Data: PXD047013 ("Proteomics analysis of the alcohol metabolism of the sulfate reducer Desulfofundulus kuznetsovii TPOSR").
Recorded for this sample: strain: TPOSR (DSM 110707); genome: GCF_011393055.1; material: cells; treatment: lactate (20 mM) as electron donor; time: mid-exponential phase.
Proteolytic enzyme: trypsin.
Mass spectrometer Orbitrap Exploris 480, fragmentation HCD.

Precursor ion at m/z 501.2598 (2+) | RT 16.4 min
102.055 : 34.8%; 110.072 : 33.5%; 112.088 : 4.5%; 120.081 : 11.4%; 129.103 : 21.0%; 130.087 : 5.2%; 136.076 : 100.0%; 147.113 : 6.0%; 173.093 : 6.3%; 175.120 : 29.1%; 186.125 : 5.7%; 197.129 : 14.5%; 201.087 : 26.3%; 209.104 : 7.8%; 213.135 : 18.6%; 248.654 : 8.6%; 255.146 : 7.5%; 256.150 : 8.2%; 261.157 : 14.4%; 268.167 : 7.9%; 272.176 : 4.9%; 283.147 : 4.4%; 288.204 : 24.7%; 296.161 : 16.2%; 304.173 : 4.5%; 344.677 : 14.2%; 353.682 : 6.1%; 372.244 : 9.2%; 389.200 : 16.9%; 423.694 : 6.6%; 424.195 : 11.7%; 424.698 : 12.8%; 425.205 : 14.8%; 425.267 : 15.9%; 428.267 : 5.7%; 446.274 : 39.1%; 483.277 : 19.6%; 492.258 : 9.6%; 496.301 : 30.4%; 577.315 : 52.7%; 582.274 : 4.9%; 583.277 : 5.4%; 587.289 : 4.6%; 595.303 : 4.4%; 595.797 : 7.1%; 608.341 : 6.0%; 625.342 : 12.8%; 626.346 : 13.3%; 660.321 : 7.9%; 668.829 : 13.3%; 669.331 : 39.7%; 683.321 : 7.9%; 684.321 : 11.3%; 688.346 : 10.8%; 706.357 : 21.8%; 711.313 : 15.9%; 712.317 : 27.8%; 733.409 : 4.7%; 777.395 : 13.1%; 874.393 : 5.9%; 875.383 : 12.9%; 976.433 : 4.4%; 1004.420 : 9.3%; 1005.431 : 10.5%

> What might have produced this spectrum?
* (pyro)-QLAEMGKGGK | 0.99

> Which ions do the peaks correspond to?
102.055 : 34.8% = E immonium; 110.072 : 33.5% = ?; 112.088 : 4.5% = ?; 120.081 : 11.4% = ?; 129.103 : 21.0% = y1-H2O+; 130.087 : 5.2% = y1-NH3+; 136.076 : 100.0% = ?; 147.113 : 6.0% = y1+; 173.093 : 6.3% = ?; 175.120 : 29.1% = ?; 186.125 : 5.7% = y2-H2O+; 197.129 : 14.5% = a2+; 201.087 : 26.3% = ?; 209.104 : 7.8% = ?; 213.135 : 18.6% = ?; 248.654 : 8.6% = ?; 255.146 : 7.5% = ?; 256.150 : 8.2% = ?; 261.157 : 14.4% = y3+; 268.167 : 7.9% = a3+; 272.176 : 4.9% = ?; 283.147 : 4.4% = ?; 288.204 : 24.7% = ?; 296.161 : 16.2% = b3+; 304.173 : 4.5% = ?; 344.677 : 14.2% = y7-H2O++; 353.682 : 6.1% = y7++; 372.244 : 9.2% = ?; 389.200 : 16.9% = y8++; 423.694 : 6.6% = ?; 424.195 : 11.7% = ?; 424.698 : 12.8% = ?; 425.205 : 14.8% = b4+; 425.267 : 15.9% = ?; 428.267 : 5.7% = ?; 446.274 : 39.1% = y5+; 483.277 : 19.6% = ?; 492.258 : 9.6% = precursor-H2O++; 496.301 : 30.4% = ?; 577.315 : 52.7% = y6+; 582.274 : 4.9% = ?; 583.277 : 5.4% = ?; 587.289 : 4.6% = ?; 595.303 : 4.4% = ?; 595.797 : 7.1% = ?; 608.341 : 6.0% = ?; 625.342 : 12.8% = ?; 626.346 : 13.3% = ?; 660.321 : 7.9% = ?; 668.829 : 13.3% = ?; 669.331 : 39.7% = ?; 683.321 : 7.9% = ?; 684.321 : 11.3% = ?; 688.346 : 10.8% = y7-H2O+; 706.357 : 21.8% = y7+; 711.313 : 15.9% = ?; 712.317 : 27.8% = ?; 733.409 : 4.7% = ?; 777.395 : 13.1% = y8+; 874.393 : 5.9% = ?; 875.383 : 12.9% = ?; 976.433 : 4.4% = ?; 1004.420 : 9.3% = ?; 1005.431 : 10.5% = ?

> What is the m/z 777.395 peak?
m/z 777.395 is identified as y8+, representing the last 8 residues (AEMGKGGK), charge 1+.